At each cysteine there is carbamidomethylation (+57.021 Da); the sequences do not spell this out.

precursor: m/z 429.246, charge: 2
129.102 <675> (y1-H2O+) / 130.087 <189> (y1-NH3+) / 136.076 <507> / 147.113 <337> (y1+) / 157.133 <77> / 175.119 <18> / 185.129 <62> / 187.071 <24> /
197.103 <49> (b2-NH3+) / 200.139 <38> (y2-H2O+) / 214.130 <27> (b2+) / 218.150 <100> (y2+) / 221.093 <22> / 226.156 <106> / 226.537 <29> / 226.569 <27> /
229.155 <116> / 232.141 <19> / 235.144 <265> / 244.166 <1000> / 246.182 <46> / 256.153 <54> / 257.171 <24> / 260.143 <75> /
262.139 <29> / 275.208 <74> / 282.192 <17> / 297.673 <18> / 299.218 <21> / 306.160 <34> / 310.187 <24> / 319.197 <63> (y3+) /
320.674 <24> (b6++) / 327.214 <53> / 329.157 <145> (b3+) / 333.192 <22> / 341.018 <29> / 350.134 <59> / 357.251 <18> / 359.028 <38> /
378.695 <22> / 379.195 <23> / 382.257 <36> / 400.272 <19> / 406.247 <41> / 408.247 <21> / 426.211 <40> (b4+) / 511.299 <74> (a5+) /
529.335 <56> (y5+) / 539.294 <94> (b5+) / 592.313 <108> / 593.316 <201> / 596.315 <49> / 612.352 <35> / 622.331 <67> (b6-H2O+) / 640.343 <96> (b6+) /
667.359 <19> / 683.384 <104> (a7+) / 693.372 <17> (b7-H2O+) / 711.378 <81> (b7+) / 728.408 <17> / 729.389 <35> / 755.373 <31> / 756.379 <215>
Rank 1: GRDPITAK
How sure: high
PTMs: none
Molecular formula: C36H64N12O12
Explained intensity: 38%
Observed mass: 856.477 Da

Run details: This one is from Fervidobacterium pennivorans DSM 9078. The study asks which enzymes the thermophilic anaerobe Fervidobacterium pennivorans DSM 9078 uses to degrade chicken feather keratin. Cells were grown with feather or glucose as the sole carbon source, and both the cellular proteome and the exoproteome were analysed by label-free shotgun proteomics. Enzyme: trypsin. The instrument was Orbitrap Exploris 480.